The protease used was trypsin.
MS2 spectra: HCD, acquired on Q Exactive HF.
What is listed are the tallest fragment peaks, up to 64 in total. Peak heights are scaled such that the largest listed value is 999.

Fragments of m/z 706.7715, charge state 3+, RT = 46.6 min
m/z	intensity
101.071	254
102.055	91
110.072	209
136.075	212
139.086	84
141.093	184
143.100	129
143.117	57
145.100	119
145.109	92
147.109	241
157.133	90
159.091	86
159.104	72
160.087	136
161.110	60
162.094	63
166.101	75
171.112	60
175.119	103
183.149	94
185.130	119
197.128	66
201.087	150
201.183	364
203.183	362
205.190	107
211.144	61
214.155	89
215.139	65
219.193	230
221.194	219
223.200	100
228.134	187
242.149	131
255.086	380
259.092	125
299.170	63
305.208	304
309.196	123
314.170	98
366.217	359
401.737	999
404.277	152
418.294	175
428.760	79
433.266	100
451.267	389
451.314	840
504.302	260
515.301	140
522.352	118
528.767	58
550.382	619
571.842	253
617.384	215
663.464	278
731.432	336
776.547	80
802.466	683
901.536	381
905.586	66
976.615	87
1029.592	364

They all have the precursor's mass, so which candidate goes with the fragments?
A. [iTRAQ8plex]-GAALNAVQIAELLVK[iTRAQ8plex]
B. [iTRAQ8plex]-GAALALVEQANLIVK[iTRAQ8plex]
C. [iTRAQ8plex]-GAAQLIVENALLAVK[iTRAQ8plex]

The answer is A. Per candidate, the matched b and y ions number 13 for A, 7 for B and 4 for C.

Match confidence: almost certain
Assignments:
m/z 451.314: y1
m/z 802.466: b6
m/z 550.382: y2
m/z 901.536: b7
m/z 1029.592: b8
m/z 731.432: b5
m/z 305.208: whole tag
m/z 663.464: y3
m/z 504.302: b3
m/z 101.071: immonium Q
m/z 617.384: b4
m/z 433.266: b2
m/z 314.170: int(IAE)
m/z 102.055: immonium E
m/z 976.615: y6
m/z 776.547: y4
m/z 905.586: y5
m/z 299.170: int(ALN)